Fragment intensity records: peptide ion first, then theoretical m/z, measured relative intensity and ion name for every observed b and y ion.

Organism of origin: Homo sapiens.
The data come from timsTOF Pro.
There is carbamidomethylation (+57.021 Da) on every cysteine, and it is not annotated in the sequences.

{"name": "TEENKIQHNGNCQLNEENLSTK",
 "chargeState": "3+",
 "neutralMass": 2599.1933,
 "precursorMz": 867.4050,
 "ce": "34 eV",
 "productMz": [335.193, 360.140, 448.277, 547.765, 562.320, 668.314, 691.362, 713.312, 715.362, 777.342, 810.868, 833.884, 879.397, 934.448, 999.969, 1133.511],
 "h": [41, 61, 100, 59, 70, 51, 81, 15, 96, 49, 52, 15, 80, 99, 40, 61],
 "assignment": ["y3", "b3", "y4", "b9²⁺", "y5", "y11²⁺", "y6", "b12²⁺", "b6", "b13²⁺", "y14²⁺", "b14²⁺", "y15²⁺", "y8", "y17²⁺", "b19²⁺"]}

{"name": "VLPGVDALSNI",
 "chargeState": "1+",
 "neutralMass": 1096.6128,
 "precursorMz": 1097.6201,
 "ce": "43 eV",
 "productMz": [246.145, 367.234, 446.261, 466.302, 517.298, 581.329, 632.325, 652.366, 731.393, 765.451, 788.415, 852.483, 885.468, 966.525, 998.552],
 "h": [20, 14, 18, 30, 16, 18, 25, 29, 13, 96, 21, 20, 100, 39, 27],
 "assignment": ["y2", "b4", "y4", "b5", "y5", "b6", "y6", "b7", "y7", "b8", "y8", "b9", "y9", "b10", "y10"]}

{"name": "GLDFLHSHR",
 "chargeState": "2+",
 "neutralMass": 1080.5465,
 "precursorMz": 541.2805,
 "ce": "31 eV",
 "productMz": [286.140, 312.178, 399.210, 433.208, 536.269, 649.353, 683.351, 796.421, 911.448, 1024.532],
 "h": [64, 34, 91, 40, 100, 55, 23, 50, 75, 7],
 "assignment": ["b3", "y2", "y3", "b4", "y4", "y5", "b6", "y6", "y7", "y8"]}

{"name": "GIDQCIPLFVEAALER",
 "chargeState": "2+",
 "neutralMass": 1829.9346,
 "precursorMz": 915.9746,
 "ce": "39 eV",
 "productMz": [286.140, 304.162, 414.198, 417.246, 488.283, 559.320, 574.229, 687.313, 688.362, 784.366, 787.431, 897.450, 934.499, 1044.518, 1047.583, 1144.636, 1257.720],
 "h": [21, 24, 41, 59, 24, 48, 100, 57, 83, 23, 94, 10, 81, 12, 52, 81, 23],
 "assignment": ["b3", "y2", "b4", "y3", "y4", "y5", "b5", "b6", "y6", "b7", "y7", "b8", "y8", "b9", "y9", "y10", "y11"]}

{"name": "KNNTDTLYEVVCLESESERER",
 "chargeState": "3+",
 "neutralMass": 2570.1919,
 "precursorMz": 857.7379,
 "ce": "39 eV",
 "productMz": [357.188, 446.710, 458.236, 460.263, 573.263, 674.310, 676.337, 746.857, 787.394, 840.401, 892.412, 949.452, 950.458, 999.975, 1057.489, 1108.013, 1134.526, 1165.034, 1199.047, 1222.056],
 "h": [37, 95, 12, 15, 40, 65, 14, 30, 28, 14, 33, 36, 96, 64, 35, 100, 79, 28, 15, 64],
 "assignment": ["b3", "y7²⁺", "b4", "y3", "b5", "b6", "y5", "y12²⁺", "b7", "b14²⁺", "y7", "y15²⁺", "b8", "y16²⁺", "y17²⁺", "y18²⁺", "b19²⁺", "y19²⁺", "b20²⁺", "y20²⁺"]}